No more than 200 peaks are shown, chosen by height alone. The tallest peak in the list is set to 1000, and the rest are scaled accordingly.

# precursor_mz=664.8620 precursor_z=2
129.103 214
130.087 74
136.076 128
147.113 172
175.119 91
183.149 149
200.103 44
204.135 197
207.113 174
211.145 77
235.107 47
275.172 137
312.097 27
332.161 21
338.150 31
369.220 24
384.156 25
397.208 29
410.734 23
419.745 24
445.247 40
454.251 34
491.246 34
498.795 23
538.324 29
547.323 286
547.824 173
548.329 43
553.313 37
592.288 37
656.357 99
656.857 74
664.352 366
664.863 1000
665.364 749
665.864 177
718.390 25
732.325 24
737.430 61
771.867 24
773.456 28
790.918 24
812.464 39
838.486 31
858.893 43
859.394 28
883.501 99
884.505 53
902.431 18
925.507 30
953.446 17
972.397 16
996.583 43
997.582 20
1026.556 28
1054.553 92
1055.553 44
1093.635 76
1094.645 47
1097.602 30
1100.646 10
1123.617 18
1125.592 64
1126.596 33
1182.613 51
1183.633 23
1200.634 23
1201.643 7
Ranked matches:
  REPAVALTSEAGK - 99%
Modified residues: none; Formula: C56H97N17O20; Monoisotopic mass: 1327.7096 Da; Error: -0.1 ppm; Cleavages seen: 7 of 12; Neutral mass: 1327.709 Da
Peak annotations: y1-H2O at 129.10 | y1-NH3 at 130.09 | y1 at 147.11 | y2 at 204.14 | y3 at 275.17 | b7(2+) at 369.22 | internal-EPAV at 397.21 | b8-H2O(2+) at 410.73 | b8(2+) at 419.75 | b9-H2O(2+) at 454.25 | y5 at 491.25 | b5 at 553.31 | precursor(2+) at 664.86 | precursor(2+) iso1 at 665.36 | precursor(2+) iso2 at 665.86 | b7 at 737.43 | b8 at 838.49 | b9 at 925.51 | y11-NH3 at 1026.56 | b10 at 1054.55 | b10 iso1 at 1055.55 | a11 at 1097.60 | b11 at 1125.59 | b11 iso1 at 1126.60 | b12 at 1182.61

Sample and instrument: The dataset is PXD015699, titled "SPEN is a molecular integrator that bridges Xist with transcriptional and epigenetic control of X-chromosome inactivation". The sample derives from Mus musculus. The peptides come from proteins digested with trypsin. Setup: Q Exactive HF-X, HCD.